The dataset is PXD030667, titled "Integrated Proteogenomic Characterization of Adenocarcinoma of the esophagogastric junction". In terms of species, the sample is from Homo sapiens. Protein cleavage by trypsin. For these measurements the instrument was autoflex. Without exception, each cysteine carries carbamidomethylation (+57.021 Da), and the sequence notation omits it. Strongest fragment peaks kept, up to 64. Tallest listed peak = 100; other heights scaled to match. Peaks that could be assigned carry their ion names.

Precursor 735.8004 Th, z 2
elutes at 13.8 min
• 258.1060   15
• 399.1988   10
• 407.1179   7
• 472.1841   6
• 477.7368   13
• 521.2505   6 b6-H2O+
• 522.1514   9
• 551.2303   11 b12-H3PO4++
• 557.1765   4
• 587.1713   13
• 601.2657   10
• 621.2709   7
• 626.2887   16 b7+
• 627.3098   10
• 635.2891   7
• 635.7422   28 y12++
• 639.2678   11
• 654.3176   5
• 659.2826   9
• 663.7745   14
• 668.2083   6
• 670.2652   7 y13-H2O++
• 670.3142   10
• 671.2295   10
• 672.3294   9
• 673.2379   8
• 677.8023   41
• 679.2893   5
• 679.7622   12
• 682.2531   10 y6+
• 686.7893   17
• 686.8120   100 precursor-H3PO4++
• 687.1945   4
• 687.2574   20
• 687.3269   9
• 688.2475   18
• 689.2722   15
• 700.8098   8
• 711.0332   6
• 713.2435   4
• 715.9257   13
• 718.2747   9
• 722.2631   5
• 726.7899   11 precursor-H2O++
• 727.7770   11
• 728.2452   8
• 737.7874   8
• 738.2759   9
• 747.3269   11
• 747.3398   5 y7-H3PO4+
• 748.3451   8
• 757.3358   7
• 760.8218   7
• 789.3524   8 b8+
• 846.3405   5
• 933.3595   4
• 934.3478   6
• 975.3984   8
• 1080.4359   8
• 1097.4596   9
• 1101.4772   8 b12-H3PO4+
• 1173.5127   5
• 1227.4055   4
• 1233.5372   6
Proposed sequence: LSGGSHSYGGES[+79.9663]PR
Est. probability: 90%
Formula: C57H88N19O25P
Monoisotopic mass: 1469.5936 Da
Precursor mass error: -5.0 ppm
Cleavages seen: 3 of 13
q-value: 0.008
Taxon: Homo sapiens
Residues whose order the peaks leave open: L1-S2, G3-S7, G9-R14